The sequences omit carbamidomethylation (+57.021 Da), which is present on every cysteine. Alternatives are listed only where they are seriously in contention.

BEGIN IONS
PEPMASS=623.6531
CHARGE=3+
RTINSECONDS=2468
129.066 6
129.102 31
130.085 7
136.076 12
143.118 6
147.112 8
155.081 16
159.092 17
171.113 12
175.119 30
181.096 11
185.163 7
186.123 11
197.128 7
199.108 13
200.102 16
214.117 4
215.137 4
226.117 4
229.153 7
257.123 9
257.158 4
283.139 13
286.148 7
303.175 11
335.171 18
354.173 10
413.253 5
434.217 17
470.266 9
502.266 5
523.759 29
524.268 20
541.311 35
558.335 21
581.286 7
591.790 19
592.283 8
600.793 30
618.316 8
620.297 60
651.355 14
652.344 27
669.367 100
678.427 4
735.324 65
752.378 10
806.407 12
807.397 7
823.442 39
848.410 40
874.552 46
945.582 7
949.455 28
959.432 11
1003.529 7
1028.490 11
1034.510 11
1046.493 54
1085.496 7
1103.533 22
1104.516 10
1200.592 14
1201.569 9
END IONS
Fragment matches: y1 175.119 | y2 303.175 | y3 434.217 | y4 620.297 | y5 735.324 | y6 848.410 | y7 949.455 | y8 1046.493 | y8++ 523.759 | y9 1103.533 | y10 1200.592 | y10++ 600.793 | b2 186.123 | b4 413.253 | b5 470.266 | b6 541.311 | b7 669.367 | b9 823.442 | y2-NH3 286.148 | y8-H2O 1028.490 | y10-H2O++ 591.790 | y10-NH3++ 592.283 | b7-H2O 651.355 | b7-NH3 652.344 | b9-NH3 806.407 | b11-H2O 1003.529 | b11-H2O++ 502.266 | internal GA 129.066 | internal PG 155.081 | internal PT-CO 171.113 | internal PT-H2O 181.096 | internal TL-H2O 197.128 | internal PT 199.108 | internal AQ 200.102 | internal TL 215.137 | internal QP 226.117 | internal QGA 257.123 | internal QPG 283.139 | imm. W 159.092
Candidates, best first:
#1 KGVQGAQPGPTLDWMQR, probability 99%
Chemical formula: C81H129N25O24S; Calculated mass: 1867.9363 Da; Observed mass: 1867.937 Da; Order not fixed by the main ion series: K1-G2, V3-Q4

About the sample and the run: Proteins were digested with trypsin. For these measurements the instrument was Q Exactive HF.